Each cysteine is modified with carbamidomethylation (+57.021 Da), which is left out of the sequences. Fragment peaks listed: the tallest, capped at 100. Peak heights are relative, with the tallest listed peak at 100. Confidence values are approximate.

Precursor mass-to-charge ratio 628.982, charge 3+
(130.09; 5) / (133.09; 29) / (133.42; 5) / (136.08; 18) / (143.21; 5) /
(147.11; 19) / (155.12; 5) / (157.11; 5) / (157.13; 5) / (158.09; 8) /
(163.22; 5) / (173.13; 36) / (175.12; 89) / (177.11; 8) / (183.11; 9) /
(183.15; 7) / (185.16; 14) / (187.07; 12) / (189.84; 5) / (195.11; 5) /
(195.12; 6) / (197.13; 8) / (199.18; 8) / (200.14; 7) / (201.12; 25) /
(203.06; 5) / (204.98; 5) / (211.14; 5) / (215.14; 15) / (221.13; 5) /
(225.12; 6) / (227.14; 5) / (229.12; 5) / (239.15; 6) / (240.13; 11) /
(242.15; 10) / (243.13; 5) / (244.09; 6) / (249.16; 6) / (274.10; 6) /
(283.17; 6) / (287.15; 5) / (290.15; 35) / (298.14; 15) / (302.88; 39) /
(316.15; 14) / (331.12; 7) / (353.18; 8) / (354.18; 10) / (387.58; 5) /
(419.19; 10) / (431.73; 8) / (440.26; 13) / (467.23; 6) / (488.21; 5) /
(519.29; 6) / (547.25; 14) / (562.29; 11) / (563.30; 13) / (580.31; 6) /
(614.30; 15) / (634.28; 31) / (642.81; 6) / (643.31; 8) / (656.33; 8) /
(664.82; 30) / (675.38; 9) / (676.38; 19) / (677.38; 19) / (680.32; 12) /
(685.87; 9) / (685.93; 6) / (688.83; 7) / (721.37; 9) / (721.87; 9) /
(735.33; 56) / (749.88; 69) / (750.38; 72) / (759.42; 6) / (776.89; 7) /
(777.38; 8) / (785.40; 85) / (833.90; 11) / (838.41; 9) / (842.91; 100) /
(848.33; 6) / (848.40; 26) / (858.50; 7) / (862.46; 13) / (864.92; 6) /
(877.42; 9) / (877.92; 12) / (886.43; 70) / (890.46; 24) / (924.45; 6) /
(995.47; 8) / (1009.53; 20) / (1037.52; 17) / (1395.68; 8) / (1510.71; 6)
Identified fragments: none
Leading candidate: unassigned

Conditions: In terms of species, the sample is from Mus musculus. Sample conditions: treatment: IgG control pull-down. Digestion was done with trypsin. Note that the data were acquired on Q Exactive with HCD fragmentation.